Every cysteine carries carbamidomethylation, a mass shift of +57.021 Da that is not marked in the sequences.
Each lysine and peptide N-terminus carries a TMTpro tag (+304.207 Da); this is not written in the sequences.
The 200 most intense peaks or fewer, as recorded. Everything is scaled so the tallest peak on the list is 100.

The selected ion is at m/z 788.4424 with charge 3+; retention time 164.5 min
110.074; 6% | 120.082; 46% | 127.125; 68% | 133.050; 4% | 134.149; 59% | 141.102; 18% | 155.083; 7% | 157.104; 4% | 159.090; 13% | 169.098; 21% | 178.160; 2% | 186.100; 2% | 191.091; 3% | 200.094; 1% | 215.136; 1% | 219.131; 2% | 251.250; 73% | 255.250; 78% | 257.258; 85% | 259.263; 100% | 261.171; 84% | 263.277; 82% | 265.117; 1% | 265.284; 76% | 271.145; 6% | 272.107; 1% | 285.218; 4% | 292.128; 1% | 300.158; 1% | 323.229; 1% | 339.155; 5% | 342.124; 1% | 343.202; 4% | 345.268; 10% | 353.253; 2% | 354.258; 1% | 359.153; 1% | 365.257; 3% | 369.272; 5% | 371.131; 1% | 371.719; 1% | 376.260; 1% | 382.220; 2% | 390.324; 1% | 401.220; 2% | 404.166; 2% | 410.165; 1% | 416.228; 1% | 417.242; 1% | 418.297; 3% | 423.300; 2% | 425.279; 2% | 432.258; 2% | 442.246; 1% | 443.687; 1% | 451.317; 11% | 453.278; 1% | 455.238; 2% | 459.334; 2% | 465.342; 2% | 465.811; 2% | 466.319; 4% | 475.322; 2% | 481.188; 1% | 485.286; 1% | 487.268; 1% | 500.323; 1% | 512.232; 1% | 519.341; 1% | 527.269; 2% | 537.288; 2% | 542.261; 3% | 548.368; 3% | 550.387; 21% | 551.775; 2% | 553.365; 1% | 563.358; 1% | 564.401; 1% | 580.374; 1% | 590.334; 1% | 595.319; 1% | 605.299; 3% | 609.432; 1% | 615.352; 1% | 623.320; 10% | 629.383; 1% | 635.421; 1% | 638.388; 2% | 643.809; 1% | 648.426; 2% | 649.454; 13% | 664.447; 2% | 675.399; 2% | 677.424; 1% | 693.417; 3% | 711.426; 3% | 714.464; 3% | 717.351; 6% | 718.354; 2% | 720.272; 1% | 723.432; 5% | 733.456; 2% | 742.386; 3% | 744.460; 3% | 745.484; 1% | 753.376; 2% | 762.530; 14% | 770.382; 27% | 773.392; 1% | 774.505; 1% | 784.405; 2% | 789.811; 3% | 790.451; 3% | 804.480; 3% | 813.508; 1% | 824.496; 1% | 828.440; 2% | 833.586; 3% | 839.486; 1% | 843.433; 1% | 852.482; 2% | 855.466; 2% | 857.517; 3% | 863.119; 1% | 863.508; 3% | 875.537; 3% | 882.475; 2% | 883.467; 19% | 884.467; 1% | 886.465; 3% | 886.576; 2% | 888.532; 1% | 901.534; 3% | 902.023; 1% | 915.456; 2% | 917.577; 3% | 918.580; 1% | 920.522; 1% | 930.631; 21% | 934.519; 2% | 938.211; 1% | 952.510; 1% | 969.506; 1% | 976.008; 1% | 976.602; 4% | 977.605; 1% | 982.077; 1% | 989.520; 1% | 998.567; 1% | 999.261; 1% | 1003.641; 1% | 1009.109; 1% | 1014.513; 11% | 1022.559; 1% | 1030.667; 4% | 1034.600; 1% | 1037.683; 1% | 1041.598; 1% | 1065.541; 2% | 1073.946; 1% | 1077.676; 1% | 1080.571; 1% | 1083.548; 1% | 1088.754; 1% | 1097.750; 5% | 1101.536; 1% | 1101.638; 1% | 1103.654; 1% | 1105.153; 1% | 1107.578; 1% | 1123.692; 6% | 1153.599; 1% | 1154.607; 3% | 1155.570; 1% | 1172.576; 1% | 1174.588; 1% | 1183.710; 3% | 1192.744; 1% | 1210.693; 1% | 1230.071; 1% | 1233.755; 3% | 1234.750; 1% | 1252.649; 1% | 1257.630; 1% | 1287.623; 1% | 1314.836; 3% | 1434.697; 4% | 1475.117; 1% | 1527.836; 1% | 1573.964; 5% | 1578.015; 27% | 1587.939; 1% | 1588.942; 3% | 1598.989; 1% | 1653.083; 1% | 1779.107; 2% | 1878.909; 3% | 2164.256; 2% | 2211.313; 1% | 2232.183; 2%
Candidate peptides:
1) ACSFIMSANFPALVVK [99%]
Modified residues: only the fixed ones
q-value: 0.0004
Specificity: one end was not made by the enzyme
Residues whose order the peaks leave open: A1-S3
Explained peaks:
y1: 451.317
y2: 550.387
y3: 649.454
y4: 762.530
y5: 833.586
y6: 930.631
y6²⁺: 465.811
y7: 1077.676
y10²⁺: 675.399
b3: 623.320
b4: 770.382
b5: 883.467
b6: 1014.513
b7: 1101.536
b8: 1172.576
b3-H2O: 605.299
b7-H2O: 1083.548
a3: 595.319
a4: 742.386
a5: 855.466
imm. F: 120.082
reporter ion: 127.125
reporter ion: 134.149
b5 isotope: 884.467

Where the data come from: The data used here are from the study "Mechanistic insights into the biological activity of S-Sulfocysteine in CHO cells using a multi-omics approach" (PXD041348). The sample is from Cricetulus griseus. Recorded for this sample: run type: fraction series; strain: CHO-K1 GS; material: cells; extract: tryptic peptides, high pH reversed-phase fraction; fraction: fraction 4. Digestion protease: trypsin. The mass spectrometer used for acquisition was timsTOF Pro.